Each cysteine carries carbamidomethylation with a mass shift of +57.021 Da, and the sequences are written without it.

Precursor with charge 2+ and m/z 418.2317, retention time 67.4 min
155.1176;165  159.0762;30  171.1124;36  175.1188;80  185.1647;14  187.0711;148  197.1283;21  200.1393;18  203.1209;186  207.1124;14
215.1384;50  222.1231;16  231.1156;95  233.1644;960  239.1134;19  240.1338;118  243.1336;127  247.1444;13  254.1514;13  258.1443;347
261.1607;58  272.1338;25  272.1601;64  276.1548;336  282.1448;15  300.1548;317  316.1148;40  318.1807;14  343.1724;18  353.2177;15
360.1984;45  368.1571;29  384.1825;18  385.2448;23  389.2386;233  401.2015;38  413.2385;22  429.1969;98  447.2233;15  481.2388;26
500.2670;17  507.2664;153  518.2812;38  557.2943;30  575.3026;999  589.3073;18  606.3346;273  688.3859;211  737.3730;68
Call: FIGEIEK
Reliability: 99%
Runners-up: nothing close
Molecular formula: C39H62N8O12; Share of listed intensity explained: 72%; Bond coverage: 5 of 6; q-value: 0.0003; Protein: Ribosome-recycling factor (frr, O82853); Taxon: Pseudomonas aeruginosa; Observed mass: 834.449 Da; Stretches of unproven order: E6-K7
Fragment assignments: 159.0762 = internal GE-CO; 171.1124 = internal IG; 187.0711 = internal GE; 215.1384 = internal EI-CO; 233.1644 = a2; 243.1336 = internal EI; 258.1443 = y2-H2O; 261.1607 = b2; 276.1548 = y2; 282.1448 = internal IGE-H2O; 300.1548 = internal IGE; 318.1807 = b3; 389.2386 = y3; 413.2385 = internal IGEI; 429.1969 = internal GEIE; 447.2233 = b4; 500.2670 = y4-H2O; 518.2812 = y4; 557.2943 = y5-H2O; 575.3026 = y5; 688.3859 = y6
Likely also present: VMVFANR, 2+, precursor 418.73. Ions: 175.1188 = y1; 231.1156 = b2; 360.1984 = y3; 507.2664 = y4; 606.3346 = y5; 737.3730 = y6

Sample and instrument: The sample was obtained from Pseudomonas aeruginosa PAO1. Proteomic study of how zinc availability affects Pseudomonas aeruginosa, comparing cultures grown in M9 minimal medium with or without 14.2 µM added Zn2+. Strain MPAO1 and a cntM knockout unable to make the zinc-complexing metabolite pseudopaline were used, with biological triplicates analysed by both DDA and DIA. Recorded for this sample: material: cells; medium: M9 minimal medium; time: 16 h (mid-log phase). The digesting enzyme was trypsin. Which instrument? Q Exactive.